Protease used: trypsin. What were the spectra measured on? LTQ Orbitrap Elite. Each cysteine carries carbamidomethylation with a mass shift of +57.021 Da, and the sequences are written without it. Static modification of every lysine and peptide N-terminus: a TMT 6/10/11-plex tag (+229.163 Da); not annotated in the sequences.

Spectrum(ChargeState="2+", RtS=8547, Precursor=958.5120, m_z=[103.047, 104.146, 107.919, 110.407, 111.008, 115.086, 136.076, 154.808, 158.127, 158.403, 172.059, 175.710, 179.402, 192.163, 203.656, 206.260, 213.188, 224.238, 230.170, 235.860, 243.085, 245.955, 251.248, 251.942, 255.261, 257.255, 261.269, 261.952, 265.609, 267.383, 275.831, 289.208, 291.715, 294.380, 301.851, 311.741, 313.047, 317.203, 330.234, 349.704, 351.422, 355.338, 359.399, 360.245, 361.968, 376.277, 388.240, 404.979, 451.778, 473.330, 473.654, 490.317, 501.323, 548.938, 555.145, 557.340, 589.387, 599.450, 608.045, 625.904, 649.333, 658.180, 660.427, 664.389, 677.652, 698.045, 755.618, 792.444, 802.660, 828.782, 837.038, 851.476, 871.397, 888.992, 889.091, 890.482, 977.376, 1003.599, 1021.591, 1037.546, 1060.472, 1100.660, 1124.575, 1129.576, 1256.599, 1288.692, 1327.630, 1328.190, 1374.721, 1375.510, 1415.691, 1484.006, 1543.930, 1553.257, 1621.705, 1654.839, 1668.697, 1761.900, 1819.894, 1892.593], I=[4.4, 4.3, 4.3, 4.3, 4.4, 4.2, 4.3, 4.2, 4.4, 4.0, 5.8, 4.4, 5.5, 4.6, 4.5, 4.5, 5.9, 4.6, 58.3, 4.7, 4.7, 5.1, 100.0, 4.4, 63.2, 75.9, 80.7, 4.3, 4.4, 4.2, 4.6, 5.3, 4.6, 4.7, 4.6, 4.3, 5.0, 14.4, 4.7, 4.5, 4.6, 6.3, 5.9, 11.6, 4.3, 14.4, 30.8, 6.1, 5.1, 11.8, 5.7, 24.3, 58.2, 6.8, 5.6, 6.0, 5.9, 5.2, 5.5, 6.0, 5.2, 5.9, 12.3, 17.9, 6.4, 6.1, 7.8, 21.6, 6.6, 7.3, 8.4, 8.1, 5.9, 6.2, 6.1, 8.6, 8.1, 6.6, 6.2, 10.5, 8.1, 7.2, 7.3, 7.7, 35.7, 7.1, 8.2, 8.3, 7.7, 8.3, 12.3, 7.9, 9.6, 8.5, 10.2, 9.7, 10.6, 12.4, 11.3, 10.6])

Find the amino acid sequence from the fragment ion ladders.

The precursor at m/z 958.5120, charge 2+, has a neutral mass of 1915.009 Da.

y ladder, starting at 19.018 for water plus a proton, read from the C-terminus:
y1 376.277: +357.259 = K(+229.16)
y2 490.317: +114.040 = N
y3 589.387: +99.070 = V
y4 660.427: +71.040 = A
y6 890.482: +230.055 = a gap consistent with D + D
y7 1037.546: +147.064 = F
y8 1124.575: +87.029 = S
y10 1415.691: +291.116 = a gap that could be Q + Y
Going from the last y ion to the whole peptide (MH+): 500.33 = an open gap

The b ions, taken from the N-terminus, build up from a proton (1.007):
b1 317.203: +316.196 = S with the terminal +229.16
b2 388.240: +71.037 = A
b3 501.323: +113.083 = L/I
b4 664.389: +163.066 = Y
b5 792.444: +128.055 = Q
b? 1256.599: +464.155 = an open gap
b? 1327.630: +71.031 = A
Remainder from the last b ion to MH+ minus water: 570.38 = an open gap

From these steps alone: SALYQSF[230.055 Da]AVNK. Mass does not tell L from I, so L stands for either.

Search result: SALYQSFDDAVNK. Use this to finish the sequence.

DD weighs 230.054, for the gap of 230.055.
Its calculated mass is 1915.009 Da, and the precursor gives 1915.009.

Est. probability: 0.99
Marked peaks: 376.277 y1; 490.317 y2; 589.387 y3; 660.427 y4; 890.482 y6; 1037.546 y7; 1124.575 y8; 1415.691 y10; 317.203 b1; 388.240 b2; 501.323 b3; 664.389 b4; 792.444 b5; 1256.599 b9; 1327.630 b10; 289.208 a1; 360.245 a2; 473.330 a3; 136.076 Y immonium; 230.170 tag ion